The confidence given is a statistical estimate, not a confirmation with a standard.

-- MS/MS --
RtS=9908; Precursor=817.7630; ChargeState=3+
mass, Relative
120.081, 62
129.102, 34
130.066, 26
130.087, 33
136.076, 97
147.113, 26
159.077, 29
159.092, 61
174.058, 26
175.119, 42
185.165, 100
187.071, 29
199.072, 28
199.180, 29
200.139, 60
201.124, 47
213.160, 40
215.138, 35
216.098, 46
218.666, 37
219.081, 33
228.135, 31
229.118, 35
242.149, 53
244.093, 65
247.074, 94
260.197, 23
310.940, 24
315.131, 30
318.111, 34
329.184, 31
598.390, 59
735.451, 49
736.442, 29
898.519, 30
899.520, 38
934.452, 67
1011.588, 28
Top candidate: MDAGASLIQVYSGFIYHGPALIK [highly likely, 90%]
Modified residues: none
Formula: C114H175N27O31S
Calculated monoisotopic mass: 2450.2668 Da
Mass error: +0.1 ppm
Matched intensity: 47%
From protein: Dihydroorotate dehydrogenase (quinone) (pyrD, B4EVC3)
Protein's organism: Proteus mirabilis
Neutral mass: 2450.267 Da
What each peak is:
147.113 y1
260.197 y2
598.390 y6
735.451 y7
898.519 y8
1011.588 y9
247.074 b2
318.111 b3
129.102 y1-H2O
130.087 y1-NH3
219.081 a2
216.098 internal GAS
244.093 internal DAG
315.131 internal DAGA
329.184 internal GASL
120.081 F immonium
136.076 Y immonium

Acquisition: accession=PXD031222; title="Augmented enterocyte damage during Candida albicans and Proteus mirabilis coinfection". Species in the dataset: Candida albicans and Proteus mirabilis HI4320. The sample: strain: HI4320; medium: KBM cell culture medium; treatment: none (unconditioned medium); time: 5 h. The proteins had been digested by trypsin. Analysis was carried out on Q Exactive HF.